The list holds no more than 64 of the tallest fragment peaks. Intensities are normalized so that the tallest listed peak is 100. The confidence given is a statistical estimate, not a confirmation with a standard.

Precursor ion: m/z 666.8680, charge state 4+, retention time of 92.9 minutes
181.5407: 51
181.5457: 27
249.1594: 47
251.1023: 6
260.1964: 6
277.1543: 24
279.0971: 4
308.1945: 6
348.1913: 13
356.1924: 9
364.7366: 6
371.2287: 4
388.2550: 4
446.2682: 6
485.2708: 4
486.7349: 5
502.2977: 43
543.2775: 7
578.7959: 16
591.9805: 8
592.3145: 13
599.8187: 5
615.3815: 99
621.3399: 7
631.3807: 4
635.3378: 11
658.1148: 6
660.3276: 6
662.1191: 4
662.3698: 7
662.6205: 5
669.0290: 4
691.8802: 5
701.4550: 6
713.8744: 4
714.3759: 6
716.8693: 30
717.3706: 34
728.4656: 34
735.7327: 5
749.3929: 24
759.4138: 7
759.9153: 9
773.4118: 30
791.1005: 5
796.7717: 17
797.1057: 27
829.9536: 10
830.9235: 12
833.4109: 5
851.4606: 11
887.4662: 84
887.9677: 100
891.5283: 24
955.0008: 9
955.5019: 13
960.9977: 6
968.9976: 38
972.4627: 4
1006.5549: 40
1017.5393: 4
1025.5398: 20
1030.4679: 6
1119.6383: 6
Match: LYALGLIHANHGGDIIDYLLNQLK
Certainty: almost certain, 99%
Elemental formula: C123H194N32O34; Calculated mass: 2663.4435 Da; Error: -0.2 ppm; Share of listed intensity explained: 75%; Backbone bonds with an ion: 13 of 23; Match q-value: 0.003; Protein match: 26S proteasome non-ATPase regulatory subunit 1 (PSMD1, Q99460); Observed mass: 2663.443 Da; Cleavage: one end was not made by the enzyme
Peaks accounted for:
- 249.1594: a_2
- 251.1023: internal-DY-CO
- 260.1964: y_2
- 277.1543: b_2
- 279.0971: internal-DY
- 308.1945: y_5++
- 348.1913: b_3
- 356.1924: internal-LNQ
- 364.7366: y_6++
- 371.2287: y_3-NH3
- 388.2550: y_3
- 446.2682: y_7++
- 485.2708: y_4-NH3
- 502.2977: y_4
- 591.9805: b_17+++
- 592.3145: b_17+++ 13C
- 615.3815: y_5
- 631.3807: b_6
- 662.3698: prec-H2O++++
- 662.6205: prec-H2O++++ 13C
- 716.8693: b_14++
- 717.3706: b_14++ 13C
- 728.4656: y_6
- 773.4118: b_15++
- 796.7717: y_22+++
- 797.1057: y_22+++ 13C
- 829.9536: b_16++
- 887.4662: b_17++
- 887.9677: b_17++ 13C
- 891.5283: y_7
- 960.9977: y_17++
- 968.9976: b_18++
- 1006.5549: y_8
- 1017.5393: y_18++
- 1025.5398: b_19++
- 1119.6383: y_9

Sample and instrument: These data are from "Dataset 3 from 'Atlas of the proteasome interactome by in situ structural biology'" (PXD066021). The origin of the sample is Homo sapiens. Experimental condition: strain: HCT116; material: cells; genotype: RPN11 biotin-TEV tagged knock-in; treatment: in situ SDA UV crosslinking. Digestion was done with trypsin. The mass spectrometer was Orbitrap Eclipse.